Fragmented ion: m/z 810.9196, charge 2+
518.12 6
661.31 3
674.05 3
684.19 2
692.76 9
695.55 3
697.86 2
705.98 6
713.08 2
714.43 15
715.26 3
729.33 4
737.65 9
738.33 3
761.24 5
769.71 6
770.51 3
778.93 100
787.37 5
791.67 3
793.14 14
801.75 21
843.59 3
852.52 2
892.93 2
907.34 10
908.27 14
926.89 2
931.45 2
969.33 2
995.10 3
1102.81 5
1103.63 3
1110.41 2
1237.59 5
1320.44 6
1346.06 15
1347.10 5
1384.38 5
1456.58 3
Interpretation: VHM[+15.9949]ESLGHPVAGDKK, confident
Theoretical neutral mass: 1619.8090 Da; Precursor mass error: +9.7 ppm; Backbone bonds with an ion: 7 of 14; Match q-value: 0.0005; Precursor neutral mass: 1619.825 Da; Residues whose order the peaks leave open: E4-L6, G7-H8, P9-V10, A11-K14
Explained peaks:
518.12 6 y5
661.31 3 none
674.05 3 none
684.19 2 none
692.76 9 y13²⁺
695.55 3 none
697.86 2 none
705.98 6 none
713.08 2 b6
714.43 15 y7
715.26 3 y7 isotope
729.33 4 none
737.65 9 b14²⁺
738.33 3 none
761.24 5 y14²⁺
769.71 6 none
770.51 3 none
778.93 100 none
787.37 5 none
791.67 3 none
793.14 14 none
801.75 21 parent-H2O²⁺
843.59 3 none
852.52 2 none
892.93 2 none
907.34 10 b8
908.27 14 y9
926.89 2 none
931.45 2 none
969.33 2 none
995.10 3 none
1102.81 5 none
1103.63 3 none
1110.41 2 none
1237.59 5 y12
1320.44 6 none
1346.06 15 none
1347.10 5 none
1384.38 5 none
1456.58 3 b14-H2O

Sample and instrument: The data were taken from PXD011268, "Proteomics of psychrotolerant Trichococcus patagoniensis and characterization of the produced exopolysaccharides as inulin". The sample is from Trichococcus patagoniensis. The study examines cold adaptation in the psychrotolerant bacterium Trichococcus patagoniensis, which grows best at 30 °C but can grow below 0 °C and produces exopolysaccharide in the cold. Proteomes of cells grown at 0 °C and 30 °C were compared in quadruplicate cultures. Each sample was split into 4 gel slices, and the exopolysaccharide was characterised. Sample conditions: strain: DSM 18806T; material: cells; treatment: growth at 0 °C; extract: French press lysate, in-gel tryptic digest; fraction: gel slice c. Protein cleavage by trypsin. Instrument: LTQ Orbitrap (fragmentation by CID). Low-resolution MS/MS; allow 0.5 m/z on fragment masses.